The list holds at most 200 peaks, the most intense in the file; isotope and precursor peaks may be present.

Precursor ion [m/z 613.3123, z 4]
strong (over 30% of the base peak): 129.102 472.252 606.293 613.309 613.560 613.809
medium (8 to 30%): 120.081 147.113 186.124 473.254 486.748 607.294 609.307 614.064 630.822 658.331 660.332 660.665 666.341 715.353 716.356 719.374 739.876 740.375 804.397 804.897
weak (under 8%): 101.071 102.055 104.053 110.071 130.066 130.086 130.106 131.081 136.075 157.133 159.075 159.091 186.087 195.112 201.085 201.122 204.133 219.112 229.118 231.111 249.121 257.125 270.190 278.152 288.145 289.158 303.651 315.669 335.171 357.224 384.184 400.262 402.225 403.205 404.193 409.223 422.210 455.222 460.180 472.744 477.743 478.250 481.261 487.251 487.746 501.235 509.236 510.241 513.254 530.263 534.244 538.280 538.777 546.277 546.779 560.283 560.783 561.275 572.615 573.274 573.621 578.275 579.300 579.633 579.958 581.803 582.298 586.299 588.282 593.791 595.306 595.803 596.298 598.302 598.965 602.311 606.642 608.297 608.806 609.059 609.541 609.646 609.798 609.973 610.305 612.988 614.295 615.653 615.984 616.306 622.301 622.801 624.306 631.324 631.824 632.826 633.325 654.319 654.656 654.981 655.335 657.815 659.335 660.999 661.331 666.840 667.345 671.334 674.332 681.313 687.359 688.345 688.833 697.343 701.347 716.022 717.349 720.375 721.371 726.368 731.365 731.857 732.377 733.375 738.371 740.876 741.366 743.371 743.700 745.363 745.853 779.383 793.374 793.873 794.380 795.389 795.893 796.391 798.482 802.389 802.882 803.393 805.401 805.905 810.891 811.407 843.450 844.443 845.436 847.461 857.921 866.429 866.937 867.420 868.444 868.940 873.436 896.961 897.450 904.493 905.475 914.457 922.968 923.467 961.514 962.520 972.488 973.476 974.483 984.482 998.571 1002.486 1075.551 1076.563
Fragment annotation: 101.071 -> immonium Q, 102.055 -> immonium E, 104.053 -> immonium M, 120.081 -> immonium F, 129.102 -> y(1)-H2O, 130.086 -> y(1)-NH3, 130.106 -> y(1)-H2O isotope, 147.113 -> y(1), 159.091 -> immonium W, 186.087 -> int(GQ), 186.124 -> int(GK), 201.122 -> int(IS), 219.112 -> int(FA), 257.125 -> int(AGQ), 270.190 -> b(2), 278.152 -> y(2), 303.651 -> y(6)^2+, 335.171 -> y(3), 357.224 -> b(3), 404.193 -> y(4)-H2O, 422.210 -> y(4), 455.222 -> b(4)-NH3, 472.252 -> b(4), 472.744 -> y(10)-NH3^2+, 473.254 -> b(4) isotope, 477.743 -> b(8)-H2O^2+, 478.250 -> b(8)-H2O^2+ isotope, 481.261 -> y(10)^2+, 486.748 -> b(8)^2+, 487.251 -> b(8)^2+ isotope, 509.236 -> y(5), 510.241 -> y(5) isotope, 538.280 -> y(11)^2+, 560.283 -> b(9)^2+, 560.783 -> b(9)^2+ isotope, 579.300 -> y(17)^3+, 579.633 -> y(17)^3+ isotope, 588.282 -> y(6)-H2O, 593.791 -> y(12)-NH3^2+, 595.803 -> b(10)^2+, 598.302 -> y(18)^3+, 602.311 -> y(12)^2+, 606.293 -> y(6), 607.294 -> y(6) isotope, 608.297 -> y(6) 2nd isotope, 608.806 -> parent-H2O^4+, 609.059 -> parent-NH3^4+, 609.307 -> parent-NH3^4+ isotope, 613.309 -> parent^4+, 613.560 -> parent^4+ isotope, 613.809 -> parent^4+ 2nd isotope, 614.064 -> parent^4+ 3rd isotope, 615.653 -> b(17)^3+, 615.984 -> b(17)^3+ isotope, 622.301 -> y(13)-NH3^2+, 622.801 -> y(13)-NH3^2+ isotope, 624.306 -> b(11)^2+, 630.822 -> y(13)^2+, 631.324 -> y(13)^2+ isotope, 631.824 -> y(13)^2+ 2nd isotope, 658.331 -> b(5), 659.335 -> b(5) isotope, 660.332 -> y(19)^3+, 660.665 -> y(19)^3+ isotope, 660.999 -> y(19)^3+ 2nd isotope, 661.331 -> y(19)^3+ 3rd isotope, 666.341 -> y(14)^2+, 666.840 -> y(14)^2+ isotope, 667.345 -> y(14)^2+ 2nd isotope, 687.359 -> a(6), 688.345 -> b(12)^2+, 697.343 -> b(6)-H2O, 715.353 -> b(6), 716.356 -> b(6) isotope, 719.374 -> y(7), 720.375 -> y(7) isotope, 731.365 -> y(15)-NH3^2+, 739.876 -> y(15)^2+, 740.375 -> y(15)^2+ isotope, 740.876 -> y(15)^2+ 2nd isotope, 745.363 -> b(13)^2+, 793.374 -> b(15)-H2O^2+, 793.873 -> b(15)-NH3^2+, 794.380 -> b(15)-NH3^2+ isotope, 795.389 -> y(16)-H2O^2+, 795.893 -> y(16)-H2O^2+ isotope, 796.391 -> y(16)-H2O^2+ 2nd isotope, 802.389 -> b(15)^2+, 804.397 -> y(16)^2+, 804.897 -> y(16)^2+ isotope, 805.401 -> y(16)^2+ 2nd isotope, 805.905 -> y(16)^2+ 3rd isotope, 843.450 -> b(7), 847.461 -> y(8), 857.921 -> b(16)-NH3^2+, 866.429 -> b(16)^2+, 866.937 -> b(16)^2+ isotope, 868.444 -> y(17)^2+, 868.940 -> y(17)^2+ isotope, 896.961 -> y(18)^2+, 904.493 -> y(9), 914.457 -> b(17)-NH3^2+, 922.968 -> b(17)^2+, 923.467 -> b(17)^2+ isotope, 961.514 -> y(10), 962.520 -> y(10) isotope, 972.488 -> b(8), 1075.551 -> y(11), 1076.563 -> y(11) isotope
Proposed peptides: {"RISDWGKEFAGQNGGKLPSSGMK": 0.99}
Mods: none
Elemental formula: C106H168N32O33S
Calculated monoisotopic mass: 2449.2172 Da
Precursor mass error: +1.2 ppm
Bonds covered: 21 of 22
Protein: Prepilin-type N-terminal cleavage/methylation domain-containing protein (Amuc_0563, B2UPC3)
Order taken from the database: R1-I2

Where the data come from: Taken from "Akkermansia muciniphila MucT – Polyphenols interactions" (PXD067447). The biological source of the sample is Akkermansia muciniphila ATCC BAA-835. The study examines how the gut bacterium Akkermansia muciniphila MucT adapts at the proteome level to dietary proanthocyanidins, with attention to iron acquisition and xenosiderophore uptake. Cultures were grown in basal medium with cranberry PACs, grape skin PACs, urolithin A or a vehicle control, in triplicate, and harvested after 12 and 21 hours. The sample: strain: MucT (ATCC BAA-835); material: cells; medium: basal medium; treatment: vehicle control; time: 21 h. Cleaved with trypsin. Instrument: Orbitrap Exploris 480 (fragmentation by HCD).